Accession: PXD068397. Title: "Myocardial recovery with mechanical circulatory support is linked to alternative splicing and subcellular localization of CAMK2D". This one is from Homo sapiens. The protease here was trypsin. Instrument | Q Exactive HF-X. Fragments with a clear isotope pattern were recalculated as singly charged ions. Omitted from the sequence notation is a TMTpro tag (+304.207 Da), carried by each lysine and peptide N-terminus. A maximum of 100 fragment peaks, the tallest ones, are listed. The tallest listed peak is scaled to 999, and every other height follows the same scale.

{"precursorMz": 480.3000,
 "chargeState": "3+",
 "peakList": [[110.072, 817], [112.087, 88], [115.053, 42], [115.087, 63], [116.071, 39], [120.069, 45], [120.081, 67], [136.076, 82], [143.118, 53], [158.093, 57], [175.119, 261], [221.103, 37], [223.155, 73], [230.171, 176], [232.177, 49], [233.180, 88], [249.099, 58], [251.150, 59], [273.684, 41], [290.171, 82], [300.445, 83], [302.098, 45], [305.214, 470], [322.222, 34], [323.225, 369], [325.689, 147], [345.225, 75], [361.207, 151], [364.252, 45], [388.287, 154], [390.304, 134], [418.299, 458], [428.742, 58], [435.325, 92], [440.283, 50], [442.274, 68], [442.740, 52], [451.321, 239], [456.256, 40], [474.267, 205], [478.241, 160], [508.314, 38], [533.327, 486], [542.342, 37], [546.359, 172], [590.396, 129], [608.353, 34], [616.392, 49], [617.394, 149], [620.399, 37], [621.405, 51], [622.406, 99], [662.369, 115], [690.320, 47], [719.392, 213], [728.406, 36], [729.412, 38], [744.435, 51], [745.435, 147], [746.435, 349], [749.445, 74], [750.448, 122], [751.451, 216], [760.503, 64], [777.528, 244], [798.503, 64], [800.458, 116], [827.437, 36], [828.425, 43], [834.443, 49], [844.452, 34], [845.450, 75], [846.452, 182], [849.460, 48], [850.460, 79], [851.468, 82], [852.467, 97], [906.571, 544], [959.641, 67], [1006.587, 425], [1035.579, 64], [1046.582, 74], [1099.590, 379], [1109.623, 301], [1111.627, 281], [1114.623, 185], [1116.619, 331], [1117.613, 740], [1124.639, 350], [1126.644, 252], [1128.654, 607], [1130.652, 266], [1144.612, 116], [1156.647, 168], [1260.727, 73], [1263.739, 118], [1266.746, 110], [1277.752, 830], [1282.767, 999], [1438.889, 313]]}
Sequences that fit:
  LDEGLRK (95%)
PTMs: only the fixed ones; Chemical formula: C51[13C]14H113N13[15N]4O18; Monoisotopic mass: 1437.8801 Da; Precursor error: -1.3 ppm; Intensity explained: 21%; Bond coverage: 5 of 6; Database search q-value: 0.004; From protein: E3 ubiquitin-protein ligase HUWE1 (HUWE1, Q7Z6Z7); Taxon: Homo sapiens; Observed mass: 1437.878 Da; Residues whose order the peaks leave open: L5-R6
Peak identities: imm(R-NH3) at 112.087 | intact tag at 305.214 | a1 at 390.304 | b1 at 418.299 | y1 at 451.321 | b2 at 533.327 | y2-NH3 at 590.396 | b3 at 662.369 | b4 at 719.392 | y4-NH3 at 760.503 | y4 at 777.528 | y5 at 906.571 | prec at 1438.889